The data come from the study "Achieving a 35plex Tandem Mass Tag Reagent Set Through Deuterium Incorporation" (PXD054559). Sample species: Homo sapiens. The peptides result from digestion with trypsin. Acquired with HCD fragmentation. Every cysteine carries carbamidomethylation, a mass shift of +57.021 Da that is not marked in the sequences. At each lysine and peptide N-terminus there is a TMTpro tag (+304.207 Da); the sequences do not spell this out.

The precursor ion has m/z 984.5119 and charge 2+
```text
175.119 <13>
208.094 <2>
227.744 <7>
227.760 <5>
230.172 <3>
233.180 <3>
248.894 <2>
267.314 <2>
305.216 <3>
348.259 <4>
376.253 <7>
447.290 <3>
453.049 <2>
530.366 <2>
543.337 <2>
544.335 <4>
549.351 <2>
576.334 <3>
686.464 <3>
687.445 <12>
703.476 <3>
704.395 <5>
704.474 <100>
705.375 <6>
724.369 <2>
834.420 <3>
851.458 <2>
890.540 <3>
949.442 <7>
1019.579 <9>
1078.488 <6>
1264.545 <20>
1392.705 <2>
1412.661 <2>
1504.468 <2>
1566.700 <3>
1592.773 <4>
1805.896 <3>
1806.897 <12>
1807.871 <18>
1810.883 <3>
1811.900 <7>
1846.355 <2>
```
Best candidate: AAEEEDEADPKR - high, 99%
Modified residues: only the fixed ones
Calculated mass: 1967.0093 Da
Matched intensity: 68%
Bond coverage: 9 of 11
Residues whose order the peaks leave open: A8-D9, P10-K11
Marked peaks: 175.119 = y1 | 704.474 = y3 | 890.540 = y5 | 1019.579 = y6 | 1392.705 = y9 | 1592.773 = y11 | 376.253 = b1 | 447.290 = b2 | 576.334 = b3 | 705.375 = b4 | 834.420 = b5 | 949.442 = b6 | 1078.488 = b7 | 1264.545 = b9 | 686.464 = y3-H2O | 687.445 = y3-NH3 | 348.259 = a1 | 530.366 = internal PK | 305.216 = cleaved tag